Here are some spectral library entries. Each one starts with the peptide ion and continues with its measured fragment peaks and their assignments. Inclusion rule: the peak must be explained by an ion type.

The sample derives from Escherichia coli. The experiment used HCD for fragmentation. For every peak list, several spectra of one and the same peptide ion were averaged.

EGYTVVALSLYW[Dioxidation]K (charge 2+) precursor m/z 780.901
129.102;506 [y1-H2O],
130.086;148 [y1-NH3],
136.076;999 [Imm-Y],
147.113;257 [y1],
171.113;117 [int VA],
187.071;150 [b2],
348.154;122 [y2-NH3],
350.136;110 [b3],
365.181;226 [y2],
433.171;441 [b4-H2O],
451.185;112 [b4],
528.245;322 [y3],
532.237;250 [b5-H2O],
631.311;97 [b6-H2O],
641.330;183 [y4],
728.362;433 [y5],
841.446;347 [y6],
912.482;713 [y7],
1011.551;854 [y8],
1110.625;242 [y9],
1211.671;270 [y10]
P(correct): 99%